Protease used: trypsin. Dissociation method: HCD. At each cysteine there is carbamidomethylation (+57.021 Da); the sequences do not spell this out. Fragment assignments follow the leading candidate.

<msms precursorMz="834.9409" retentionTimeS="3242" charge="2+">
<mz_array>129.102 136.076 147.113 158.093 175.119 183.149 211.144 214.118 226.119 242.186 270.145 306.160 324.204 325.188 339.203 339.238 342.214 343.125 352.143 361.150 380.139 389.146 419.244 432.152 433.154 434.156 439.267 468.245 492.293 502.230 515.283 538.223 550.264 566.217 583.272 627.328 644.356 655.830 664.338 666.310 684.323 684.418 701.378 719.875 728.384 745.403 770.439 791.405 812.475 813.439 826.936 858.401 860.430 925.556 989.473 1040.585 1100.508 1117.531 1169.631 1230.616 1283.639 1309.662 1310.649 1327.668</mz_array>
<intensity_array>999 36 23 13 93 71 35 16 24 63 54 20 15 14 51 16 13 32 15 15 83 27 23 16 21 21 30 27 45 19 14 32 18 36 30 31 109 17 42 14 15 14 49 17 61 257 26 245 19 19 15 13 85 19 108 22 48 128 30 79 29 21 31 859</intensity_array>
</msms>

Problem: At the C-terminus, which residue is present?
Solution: Arginine, R.

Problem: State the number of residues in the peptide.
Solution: Its length is 14 residues.

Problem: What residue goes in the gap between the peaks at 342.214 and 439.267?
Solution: Observed difference: 97.053. Matching residue: proline (P). Residue mass: 97.053.

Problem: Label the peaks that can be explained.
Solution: 175.119 y1; 306.160 y2; 419.244 y3; 644.356 y5; 745.403 y6; 860.430 y7; 989.473 y8; 1117.531 y9; 1230.616 y10; 1327.668 y11; 664.338 y11²⁺; 728.384 y12²⁺; 214.118 b2; 342.214 b3; 439.267 b4; 158.093 y1-NH3; 627.328 y5-NH3; 1100.508 y9-NH3; 550.264 y9-H2O²⁺; 1309.662 y11-H2O; 1310.649 y11-NH3; 655.830 y11-NH3²⁺; 719.875 y12-NH3²⁺; 324.204 b3-H2O; 325.188 b3-NH3; 183.149 int PL-CO; 211.144 int PL; 226.119 int PQ; 242.186 int LK; 339.203 int PLQ; 339.238 int LKP; 468.245 int PLQE; 583.272 int PLQED; 684.323 int PLQEDT

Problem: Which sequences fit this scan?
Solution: [Carbamyl]-GLKPLQEDTPQLMR
Chance of being right: 0.99

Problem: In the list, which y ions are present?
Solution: y1, y2, y3, y5, y6, y7, y8, y9, y10, y11 and y12.

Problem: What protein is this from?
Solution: Ras association domain-containing protein 2 (RASSF2, P50749), residues 129 to 142.

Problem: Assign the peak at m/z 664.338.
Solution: It is y11²⁺ at m/z 664.338: the last 11 residues (PLQEDTPQLMR), charge 2+.